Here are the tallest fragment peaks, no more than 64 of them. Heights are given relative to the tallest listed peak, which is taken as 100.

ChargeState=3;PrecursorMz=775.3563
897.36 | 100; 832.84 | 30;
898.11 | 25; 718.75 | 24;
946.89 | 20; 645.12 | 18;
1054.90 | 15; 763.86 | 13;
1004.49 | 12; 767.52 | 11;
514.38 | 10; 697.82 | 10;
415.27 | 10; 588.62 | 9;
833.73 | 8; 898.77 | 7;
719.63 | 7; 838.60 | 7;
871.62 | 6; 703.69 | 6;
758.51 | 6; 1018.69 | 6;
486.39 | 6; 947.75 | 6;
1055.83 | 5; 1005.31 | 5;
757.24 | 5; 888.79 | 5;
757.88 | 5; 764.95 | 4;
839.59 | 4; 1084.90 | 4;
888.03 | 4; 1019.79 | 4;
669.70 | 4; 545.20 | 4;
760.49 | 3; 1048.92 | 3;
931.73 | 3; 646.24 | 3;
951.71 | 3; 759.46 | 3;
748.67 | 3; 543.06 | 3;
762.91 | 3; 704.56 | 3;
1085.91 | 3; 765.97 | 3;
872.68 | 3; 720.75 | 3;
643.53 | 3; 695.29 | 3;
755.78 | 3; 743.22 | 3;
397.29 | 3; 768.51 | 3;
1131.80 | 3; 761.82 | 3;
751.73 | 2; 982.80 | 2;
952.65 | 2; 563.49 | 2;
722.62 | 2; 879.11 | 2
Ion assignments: [(767.52, "y7"), (588.62, "y11^2+"), (645.12, "y12^2+"), (718.75, "y13^2+"), (832.84, "y15^2+"), (897.36, "y16^2+"), (946.89, "y17^2+"), (1054.90, "y19^2+"), (415.27, "b4-18"), (768.51, "y7 isotope")]
Call: ESTDVEDLFISHIAGM(ox)DAMAR
Assignment confidence: 80%
Other possibilities: ESTDVEDLFISHIAGMDAM(ox)AR (20%)

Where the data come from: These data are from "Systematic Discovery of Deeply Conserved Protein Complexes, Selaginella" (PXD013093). Taxonomy: Selaginella moellendorffii. Recorded for this sample: run type: fraction series; material: green tissue; extract: native protein extract, size exclusion chromatography; fraction: SEC fraction 20. Proteolysis was carried out with trypsin. Instrument: Orbitrap Fusion Lumos. Fragment tolerance: 0.5 m/z.